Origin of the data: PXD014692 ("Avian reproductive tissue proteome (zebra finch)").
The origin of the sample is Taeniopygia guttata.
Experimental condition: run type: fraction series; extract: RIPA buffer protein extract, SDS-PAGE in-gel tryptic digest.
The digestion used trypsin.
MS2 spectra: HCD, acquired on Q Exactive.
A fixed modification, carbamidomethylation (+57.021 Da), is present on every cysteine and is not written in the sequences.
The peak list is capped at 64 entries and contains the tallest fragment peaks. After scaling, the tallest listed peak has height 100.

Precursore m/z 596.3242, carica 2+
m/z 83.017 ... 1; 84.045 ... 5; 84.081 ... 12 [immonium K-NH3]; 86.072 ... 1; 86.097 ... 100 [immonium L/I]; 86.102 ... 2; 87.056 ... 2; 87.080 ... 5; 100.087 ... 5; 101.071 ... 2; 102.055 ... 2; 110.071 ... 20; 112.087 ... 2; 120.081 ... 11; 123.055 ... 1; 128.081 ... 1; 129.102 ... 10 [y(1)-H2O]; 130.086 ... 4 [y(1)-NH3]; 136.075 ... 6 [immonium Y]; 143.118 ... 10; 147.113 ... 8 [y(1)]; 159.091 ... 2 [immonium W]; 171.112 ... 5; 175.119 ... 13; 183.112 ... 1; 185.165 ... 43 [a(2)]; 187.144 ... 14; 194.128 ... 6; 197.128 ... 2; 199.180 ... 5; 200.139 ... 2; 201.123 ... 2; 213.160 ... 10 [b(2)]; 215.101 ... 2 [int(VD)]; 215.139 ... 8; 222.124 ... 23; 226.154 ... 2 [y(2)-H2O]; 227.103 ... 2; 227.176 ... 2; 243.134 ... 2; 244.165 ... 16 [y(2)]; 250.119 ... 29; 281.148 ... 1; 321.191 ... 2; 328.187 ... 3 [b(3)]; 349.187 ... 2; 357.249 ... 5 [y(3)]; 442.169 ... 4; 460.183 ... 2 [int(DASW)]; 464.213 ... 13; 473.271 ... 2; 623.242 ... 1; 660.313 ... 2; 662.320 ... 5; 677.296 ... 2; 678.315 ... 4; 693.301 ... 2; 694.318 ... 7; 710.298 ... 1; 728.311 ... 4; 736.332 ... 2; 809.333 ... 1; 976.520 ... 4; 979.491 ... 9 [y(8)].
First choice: IVDASWYLPK
Confidence in the match: 0.99
Mods: none
Calculated mass: 1190.6336 Da
Intensity explained: 49%
Cleavages seen: 5 of 9
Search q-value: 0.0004
Protein's organism: Taeniopygia guttata
Order taken from the database: I1-V2, A4-Y7